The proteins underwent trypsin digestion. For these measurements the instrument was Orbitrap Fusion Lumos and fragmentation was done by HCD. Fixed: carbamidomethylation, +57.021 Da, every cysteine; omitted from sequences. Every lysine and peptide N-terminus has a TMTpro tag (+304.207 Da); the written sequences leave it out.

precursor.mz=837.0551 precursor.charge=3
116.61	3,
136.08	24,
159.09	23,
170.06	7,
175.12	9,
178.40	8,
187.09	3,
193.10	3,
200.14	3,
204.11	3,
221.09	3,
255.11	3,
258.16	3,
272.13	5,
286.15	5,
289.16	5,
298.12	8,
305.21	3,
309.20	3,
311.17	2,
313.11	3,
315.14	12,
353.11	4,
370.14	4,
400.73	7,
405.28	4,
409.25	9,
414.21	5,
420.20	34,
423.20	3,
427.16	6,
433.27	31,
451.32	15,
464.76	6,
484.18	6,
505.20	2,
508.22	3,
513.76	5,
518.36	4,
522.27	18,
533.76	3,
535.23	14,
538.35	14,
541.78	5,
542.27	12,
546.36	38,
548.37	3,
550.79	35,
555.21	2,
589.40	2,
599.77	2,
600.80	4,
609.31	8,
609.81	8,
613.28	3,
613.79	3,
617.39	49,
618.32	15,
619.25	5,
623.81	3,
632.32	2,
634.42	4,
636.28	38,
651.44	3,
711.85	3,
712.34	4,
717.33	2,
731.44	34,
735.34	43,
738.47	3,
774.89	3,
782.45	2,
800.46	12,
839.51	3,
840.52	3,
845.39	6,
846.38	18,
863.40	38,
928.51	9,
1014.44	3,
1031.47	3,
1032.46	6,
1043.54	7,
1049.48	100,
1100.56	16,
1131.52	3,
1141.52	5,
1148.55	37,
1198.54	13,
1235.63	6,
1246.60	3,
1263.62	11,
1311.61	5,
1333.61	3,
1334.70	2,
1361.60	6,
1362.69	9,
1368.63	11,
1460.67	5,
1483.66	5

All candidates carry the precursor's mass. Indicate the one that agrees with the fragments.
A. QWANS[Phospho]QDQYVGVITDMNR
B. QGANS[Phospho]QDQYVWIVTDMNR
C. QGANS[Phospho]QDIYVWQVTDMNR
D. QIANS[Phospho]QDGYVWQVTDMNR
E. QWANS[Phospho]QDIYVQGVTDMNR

D; QIANS[Phospho]QDGYVWQVTDMNR. Matched b and y ion counts: 6 for A, 7 for B, 14 for C, 20 for D and 7 for E.

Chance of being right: 99%
Matched peaks:
imm. Y	136.08
imm. W	159.09
y1	175.12
int GY-CO	193.10
int GY	221.09
int VW-CO	258.16
y2-NH3	272.13
int VW	286.15
y2	289.16
intact tag	305.21
int WQ	315.14
a1	405.28
int VWQ	414.21
y3	420.20
y7-H2O++	423.20
b1	433.27
a2	518.36
y4	535.23
b2	546.36
a3	589.40
b3	617.39
y5-NH3	619.25
y5	636.28
y6-H2O	717.33
b4	731.44
y6	735.34
b5-H3PO4	800.46
y7-H2O	845.39
y7-NH3	846.38
y7	863.40
b6-H3PO4	928.51
y8-H2O	1031.47
y8-NH3	1032.46
b7-H3PO4	1043.54
y8	1049.48
b8-H3PO4	1100.56
y9-NH3	1131.52
b7	1141.52
y9	1148.55
b8	1198.54
b9-H3PO4	1263.62
y10	1311.61
a9	1333.61
b9	1361.60
b10-H3PO4	1362.69
y11	1368.63
b10	1460.67
y12	1483.66